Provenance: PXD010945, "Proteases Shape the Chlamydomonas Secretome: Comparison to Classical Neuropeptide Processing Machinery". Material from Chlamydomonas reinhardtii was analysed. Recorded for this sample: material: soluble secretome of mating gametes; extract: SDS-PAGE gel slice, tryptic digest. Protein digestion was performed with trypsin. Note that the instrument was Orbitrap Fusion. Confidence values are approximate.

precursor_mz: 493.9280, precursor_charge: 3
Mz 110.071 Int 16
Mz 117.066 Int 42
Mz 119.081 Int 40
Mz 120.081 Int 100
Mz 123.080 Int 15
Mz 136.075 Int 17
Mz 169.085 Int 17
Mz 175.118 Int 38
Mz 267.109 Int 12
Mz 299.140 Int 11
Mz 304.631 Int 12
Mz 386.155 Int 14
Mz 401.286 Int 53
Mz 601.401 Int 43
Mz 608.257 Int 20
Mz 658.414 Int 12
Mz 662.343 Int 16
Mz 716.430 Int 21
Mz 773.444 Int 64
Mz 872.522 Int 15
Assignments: 110.071 -> imm(H), 120.081 -> imm(F), 175.118 -> y1, 267.109 -> int. HE, 304.631 -> b5^2+, 401.286 -> y3, 601.401 -> y5, 608.257 -> b5, 716.430 -> y6, 773.444 -> y7, 872.522 -> y8
Potential peptides:
  FGHEHVGDTVLLR (near certain)
Molecular formula: C66H102N20O19
Precursor error: -0.6 ppm
Share of listed intensity explained: 68%
Bond coverage: 6 of 12
Observed mass: 1478.762 Da
Stretches of unproven order: F1-H5, T9-V10